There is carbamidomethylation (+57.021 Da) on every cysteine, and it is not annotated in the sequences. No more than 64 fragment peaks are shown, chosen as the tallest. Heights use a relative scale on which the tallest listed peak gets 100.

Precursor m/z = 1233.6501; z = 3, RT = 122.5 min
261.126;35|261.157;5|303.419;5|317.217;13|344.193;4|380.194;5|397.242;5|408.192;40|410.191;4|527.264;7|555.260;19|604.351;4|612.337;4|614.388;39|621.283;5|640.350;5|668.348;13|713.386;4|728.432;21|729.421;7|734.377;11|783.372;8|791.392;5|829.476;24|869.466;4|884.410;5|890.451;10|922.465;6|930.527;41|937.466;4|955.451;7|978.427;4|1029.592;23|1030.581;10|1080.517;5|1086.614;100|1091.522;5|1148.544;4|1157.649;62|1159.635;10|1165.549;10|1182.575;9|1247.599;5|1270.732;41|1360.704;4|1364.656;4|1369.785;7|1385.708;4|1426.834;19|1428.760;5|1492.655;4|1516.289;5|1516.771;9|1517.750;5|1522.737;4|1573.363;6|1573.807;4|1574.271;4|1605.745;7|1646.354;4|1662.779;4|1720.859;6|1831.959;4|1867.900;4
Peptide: M[Oxidation]LFFIDTANIDEIKEAYELGVLAGVTTNPSLVAK, probability 0.99
Modified residues: oxidation on M1
Share of listed intensity explained: 78%
Bond coverage: 21 of 33
Residues whose order the peaks leave open: M1-L2, N9-I10, D11-A16, Y17-E18, P29-L31, V32-K34
Assigned peaks: 1086.61 -> y(11)+, 1157.65 -> y(12)+, 1270.73 -> y(13)+, 930.53 -> y(9)+, 408.19 -> b(3)+, 614.39 -> y(6)+, 261.13 -> b(2)+, 829.48 -> y(8)+, 1029.59 -> y(10)+, 728.43 -> y(7)+, 555.26 -> b(4)+, 1426.83 -> y(15)+, 668.35 -> b(5)+, 317.22 -> y(3)+, 1165.55 -> b(20)++, 1182.58 -> b(10)+, 783.37 -> b(6)+, 527.26 -> a(4)+, 955.45 -> b(8)+, 1369.79 -> y(14)+, 640.35 -> a(5)+, 380.19 -> a(3)+, 1516.29 -> y(29)++, 1080.52 -> b(18)++, 884.41 -> b(7)+, 261.16 -> LF internal, 397.24 -> PSLV internal, 1867.90 -> b(16)+, 604.35 -> b(5)-CH4SO+, 1646.35 -> y(31)++, 937.47 -> b(8)-H2O+, 1522.74 -> b(13)-NH3+, 344.19 -> b(3)-CH4SO+

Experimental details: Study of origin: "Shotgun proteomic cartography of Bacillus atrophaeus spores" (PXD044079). This sample is of Bacillus atrophaeus ATCC 9372 origin. Sample details: strain: ATCC 9372; material: spores; extract: SDS-PAGE single band, trypsin digest. The digestion used trypsin. Acquisition instrument: Q Exactive HF.